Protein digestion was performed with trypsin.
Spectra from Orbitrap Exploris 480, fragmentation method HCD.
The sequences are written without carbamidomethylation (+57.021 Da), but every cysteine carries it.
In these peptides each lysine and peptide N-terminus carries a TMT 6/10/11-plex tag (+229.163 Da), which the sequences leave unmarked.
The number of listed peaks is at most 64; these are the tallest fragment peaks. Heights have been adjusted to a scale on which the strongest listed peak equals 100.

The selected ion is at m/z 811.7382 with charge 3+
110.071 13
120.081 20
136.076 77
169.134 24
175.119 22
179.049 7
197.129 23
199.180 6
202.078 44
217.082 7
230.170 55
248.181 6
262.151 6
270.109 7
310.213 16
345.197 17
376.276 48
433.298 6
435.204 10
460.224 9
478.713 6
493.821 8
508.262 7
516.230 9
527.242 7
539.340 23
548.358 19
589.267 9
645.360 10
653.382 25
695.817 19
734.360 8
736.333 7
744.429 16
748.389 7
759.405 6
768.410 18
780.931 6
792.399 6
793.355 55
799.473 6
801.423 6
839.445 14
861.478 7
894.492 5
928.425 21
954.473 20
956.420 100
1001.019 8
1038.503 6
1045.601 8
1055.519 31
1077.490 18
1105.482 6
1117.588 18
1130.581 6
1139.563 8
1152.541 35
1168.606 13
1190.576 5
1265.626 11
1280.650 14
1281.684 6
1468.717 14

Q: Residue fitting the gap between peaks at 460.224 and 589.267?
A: The match is glutamate (E): gap 129.043, residue mass 129.043.

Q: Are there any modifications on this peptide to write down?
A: No.

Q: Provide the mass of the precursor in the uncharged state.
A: The m/z less the proton mass (1.00728), all multiplied by 3, is 2432.193 Da.

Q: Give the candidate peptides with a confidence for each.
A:
- DDEFGYPVLITDADNYK, probability 90%

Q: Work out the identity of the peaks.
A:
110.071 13 ?
120.081 20 imm F
136.076 77 imm Y
169.134 24 internal PV-CO
175.119 22 ?
179.049 7 ?
197.129 23 internal PV
199.180 6 ?
202.078 44 ?
217.082 7 internal TD
230.170 55 intact tag
248.181 6 ?
262.151 6 ?
270.109 7 ?
310.213 16 internal PVL
345.197 17 b1
376.276 48 y1
433.298 6 ?
435.204 10 ?
460.224 9 b2
478.713 6 ?
493.821 8 ?
508.262 7 ?
516.230 9 ?
527.242 7 ?
539.340 23 y2
548.358 19 ?
589.267 9 b3
645.360 10 ?
653.382 25 y3
695.817 19 ?
734.360 8 ?
736.333 7 b4
744.429 16 ?
748.389 7 ?
759.405 6 ?
768.410 18 y4
780.931 6 ?
792.399 6 ?
793.355 55 b5
799.473 6 ?
801.423 6 ?
839.445 14 y5
861.478 7 ?
894.492 5 ?
928.425 21 a6
954.473 20 y6
956.420 100 b6
1001.019 8 ?
1038.503 6 y7-NH3
1045.601 8 ?
1055.519 31 y7
1077.490 18 ?
1105.482 6 ?
1117.588 18 ?
1130.581 6 ?
1139.563 8 ?
1152.541 35 b8
1168.606 13 y8
1190.576 5 ?
1265.626 11 b9
1280.650 14 ?
1281.684 6 y9
1468.717 14 ?

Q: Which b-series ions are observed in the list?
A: b1, b2, b3, b4, b5, b6, b8 and b9.

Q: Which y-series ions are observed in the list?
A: y1, y2, y3, y4, y5, y6, y7, y8 and y9.

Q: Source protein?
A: SRPBCC family protein (EG352_04485, A0AAD1DUR4, Chryseobacterium indologenes), residues 240 to 256; number of other genes with the same peptide: 1.

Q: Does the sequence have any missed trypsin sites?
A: Zero missed sites.